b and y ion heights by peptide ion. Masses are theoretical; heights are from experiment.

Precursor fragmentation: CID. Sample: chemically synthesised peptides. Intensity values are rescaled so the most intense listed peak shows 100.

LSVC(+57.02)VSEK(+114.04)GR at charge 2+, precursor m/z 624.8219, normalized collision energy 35
201.1234 : 2 b(2)
232.1404 : 12 y(2)
300.1918 : 2 b(3)
460.2224 : 7 b(4)
474.2783 : 20 y(3)
475.2296 : 30 y(7)^2
524.7639 : 70 y(8)^2
559.2908 : 13 b(5)
568.2798 : 46 y(9)^2
603.3209 : 21 y(4)
646.3229 : 1 b(6)
690.3529 : 100 y(5)
775.3655 : 2 b(7)
789.4213 : 45 y(6)
949.4520 : 40 y(7)
1017.5034 : 11 b(8)
1048.5204 : 10 y(8)
1074.5248 : 3 b(9)

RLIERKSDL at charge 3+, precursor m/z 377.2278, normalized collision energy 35
132.1019 : 12 y(1)
247.1288 : 2 y(2)
270.1924 : 7 b(2)
309.6821 : 24 y(5)^2
334.1609 : 35 y(3)
383.2765 : 4 b(3)
398.7612 : 17 b(6)^2
442.2773 : 13 b(7)^2
462.2558 : 1 y(4)
487.2875 : 8 y(8)^2
499.7907 : 100 b(8)^2
512.3191 : 13 b(4)

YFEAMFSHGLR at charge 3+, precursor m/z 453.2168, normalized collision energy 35
311.1390 : 13 b(2)
345.2245 : 2 y(3)
358.6956 : 4 y(6)^2
424.2158 : 7 y(7)^2
440.1816 : 3 b(3)
459.7343 : 4 y(8)^2
482.2834 : 1 y(4)
524.2557 : 100 y(9)^2
569.3154 : 2 y(5)
597.7899 : 11 y(10)^2
716.3839 : 3 y(6)